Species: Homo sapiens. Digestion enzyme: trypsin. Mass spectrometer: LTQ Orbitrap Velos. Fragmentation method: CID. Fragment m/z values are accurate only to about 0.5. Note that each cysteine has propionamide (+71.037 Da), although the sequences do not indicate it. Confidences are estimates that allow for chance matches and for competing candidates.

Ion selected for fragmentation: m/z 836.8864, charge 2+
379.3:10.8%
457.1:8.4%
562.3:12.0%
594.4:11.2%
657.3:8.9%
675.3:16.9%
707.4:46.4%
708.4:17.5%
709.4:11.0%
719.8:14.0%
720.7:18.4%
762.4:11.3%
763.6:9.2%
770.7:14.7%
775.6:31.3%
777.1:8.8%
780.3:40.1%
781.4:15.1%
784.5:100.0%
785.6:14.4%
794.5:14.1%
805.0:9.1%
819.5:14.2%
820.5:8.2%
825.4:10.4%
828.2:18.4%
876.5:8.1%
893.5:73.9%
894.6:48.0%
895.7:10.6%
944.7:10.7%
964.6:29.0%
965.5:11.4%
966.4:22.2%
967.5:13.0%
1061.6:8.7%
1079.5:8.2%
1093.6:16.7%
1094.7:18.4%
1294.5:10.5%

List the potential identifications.
KHISQISVAEDDDES
Probability correct: 99%

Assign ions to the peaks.
379.3,b3
562.3,y5-H2O
594.4,b5
707.4,b6
708.4,b6 isotope
719.8,b13^2
780.3,y7
781.4,y7 isotope
784.5,b14^2
794.5,b7
828.2,prec-H2O^2
876.5,b8-NH3
893.5,b8
894.6,b8 isotope
964.6,b9
965.5,b9 isotope
966.4,y9
967.5,y9 isotope
1079.5,y10
1093.6,b10
1294.5,y12

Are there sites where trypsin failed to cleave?
The missed-cleavage count is 1, with no cut after K1.

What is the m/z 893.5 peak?
m/z 893.5 = b8; the first 8 residues (KHISQISV), charge 1+.

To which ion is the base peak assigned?
The ion b14^2 accounts for m/z 784.5: the first 14 residues (KHISQISVAEDDDE), charge 2+.